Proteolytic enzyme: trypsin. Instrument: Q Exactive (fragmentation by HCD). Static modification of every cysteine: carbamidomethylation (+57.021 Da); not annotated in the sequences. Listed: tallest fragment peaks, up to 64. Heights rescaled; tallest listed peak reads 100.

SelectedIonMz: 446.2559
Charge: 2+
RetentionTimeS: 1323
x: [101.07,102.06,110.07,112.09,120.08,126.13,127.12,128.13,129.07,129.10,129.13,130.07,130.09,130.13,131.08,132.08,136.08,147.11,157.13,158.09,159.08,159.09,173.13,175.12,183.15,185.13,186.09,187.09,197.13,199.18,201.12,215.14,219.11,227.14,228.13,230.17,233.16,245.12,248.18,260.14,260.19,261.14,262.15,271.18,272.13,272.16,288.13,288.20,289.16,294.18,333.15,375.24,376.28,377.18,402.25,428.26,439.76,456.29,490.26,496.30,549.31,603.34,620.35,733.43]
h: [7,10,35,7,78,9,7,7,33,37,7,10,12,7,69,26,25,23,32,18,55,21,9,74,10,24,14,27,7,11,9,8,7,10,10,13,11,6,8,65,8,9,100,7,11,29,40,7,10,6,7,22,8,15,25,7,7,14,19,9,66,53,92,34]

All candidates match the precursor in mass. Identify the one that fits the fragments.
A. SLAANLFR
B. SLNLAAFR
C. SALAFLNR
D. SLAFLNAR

The answer is C.

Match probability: 0.99
Labelled peaks:
175.12: y1 +R
289.16: y2 +N
402.25: y3 +L
549.31: y4 +F
620.35: y5 +A
733.43: y6 +L
159.08: b2 +SA
272.16: b3 +L
490.26: b5 +AF
603.34: b6 +L
158.09: y1-NH3
272.13: y2-NH3
131.08: a2
157.13: int(AL-CO)
185.13: int(AL)
219.11: int(AF)
228.13: int(LN)
112.09: R-NH3 immonium
120.08: F immonium